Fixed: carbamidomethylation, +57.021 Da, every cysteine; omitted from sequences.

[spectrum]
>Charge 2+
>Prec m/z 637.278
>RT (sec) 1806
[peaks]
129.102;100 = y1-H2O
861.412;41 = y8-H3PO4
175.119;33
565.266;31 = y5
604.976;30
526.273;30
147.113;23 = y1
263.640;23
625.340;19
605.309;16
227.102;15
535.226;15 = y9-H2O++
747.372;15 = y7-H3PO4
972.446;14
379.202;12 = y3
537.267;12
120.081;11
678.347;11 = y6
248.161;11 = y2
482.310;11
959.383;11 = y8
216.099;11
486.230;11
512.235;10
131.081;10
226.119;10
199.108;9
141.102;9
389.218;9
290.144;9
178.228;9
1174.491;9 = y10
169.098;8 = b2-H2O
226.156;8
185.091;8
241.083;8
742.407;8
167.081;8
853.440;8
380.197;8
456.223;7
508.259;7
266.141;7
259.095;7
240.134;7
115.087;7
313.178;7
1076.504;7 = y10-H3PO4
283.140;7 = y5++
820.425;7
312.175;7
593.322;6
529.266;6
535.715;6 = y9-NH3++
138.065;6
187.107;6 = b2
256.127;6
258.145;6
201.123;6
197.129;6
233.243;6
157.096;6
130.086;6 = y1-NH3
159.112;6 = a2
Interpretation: VSQNS(+79.97)LGEMTK, 99%
Mods: phosphorylation on S5
Formula: C48H85N14O22PS
Theoretical neutral mass: 1272.5421 Da
Explained intensity: 40%
Cleavages seen: 8 of 10
Observed mass: 1272.541 Da
Order taken from the database: N4-S5, G7-E8

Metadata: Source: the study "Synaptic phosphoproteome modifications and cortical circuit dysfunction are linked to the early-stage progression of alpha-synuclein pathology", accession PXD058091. The sample derives from Mus musculus. Experimental condition: strain: C57; material: sensorimotor cortex homogenate; treatment: alpha-synuclein preformed fibrils; time: 3 months post-injection; extract: phosphopeptide enrichment (PolyMAC). Proteolytic enzyme: trypsin. Spectra were recorded on Orbitrap Fusion Lumos using HCD fragmentation.